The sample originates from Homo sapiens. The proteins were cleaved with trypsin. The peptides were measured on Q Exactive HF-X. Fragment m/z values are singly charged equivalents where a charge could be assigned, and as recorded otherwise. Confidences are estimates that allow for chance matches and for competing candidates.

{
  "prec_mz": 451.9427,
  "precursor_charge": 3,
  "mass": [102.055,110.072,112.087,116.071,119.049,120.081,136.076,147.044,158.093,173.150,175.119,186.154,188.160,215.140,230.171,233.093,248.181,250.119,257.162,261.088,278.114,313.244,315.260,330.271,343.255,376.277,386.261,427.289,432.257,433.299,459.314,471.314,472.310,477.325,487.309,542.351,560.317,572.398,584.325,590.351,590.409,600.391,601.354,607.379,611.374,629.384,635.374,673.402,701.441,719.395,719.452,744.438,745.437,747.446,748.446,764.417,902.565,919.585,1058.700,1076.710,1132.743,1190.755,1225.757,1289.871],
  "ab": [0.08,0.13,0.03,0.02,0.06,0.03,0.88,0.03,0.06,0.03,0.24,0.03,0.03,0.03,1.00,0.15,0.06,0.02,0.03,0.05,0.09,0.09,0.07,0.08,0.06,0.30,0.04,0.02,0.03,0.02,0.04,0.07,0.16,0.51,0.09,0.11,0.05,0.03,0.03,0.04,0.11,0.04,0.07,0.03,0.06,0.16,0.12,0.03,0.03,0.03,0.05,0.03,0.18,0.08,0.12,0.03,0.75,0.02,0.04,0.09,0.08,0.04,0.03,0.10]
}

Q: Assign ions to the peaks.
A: y1 +K(+229.16) = 376.277; y2 +T = 477.325; y3 +L = 590.409; y4 +E = 719.452; y5 +K(+229.16) = 1076.710; y6 +N = 1190.755; b2 +YN = 278.114; b3 +K(+229.16) = 635.374; b4 +E = 764.417; y2-H2O = 459.314; y3-H2O = 572.398; y4-H2O = 701.441; y5-H2O = 1058.700; b2-NH3 = 261.088; a2 = 250.119; a3 = 607.379; int K(+229.16)EL = 600.391; int NK(+229.16)E = 601.354; immonium E = 102.055; immonium Y = 136.076; intact tag = 230.171

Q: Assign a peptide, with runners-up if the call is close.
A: {"YNK(+229.16)ELTK(+229.16)": 0.99}

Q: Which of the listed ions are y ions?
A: y1, y2, y3, y4, y5 and y6.

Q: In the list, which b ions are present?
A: b2, b3 and b4.

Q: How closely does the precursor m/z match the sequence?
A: The calculated m/z comes out at 451.9429, for an error of -0.5 ppm.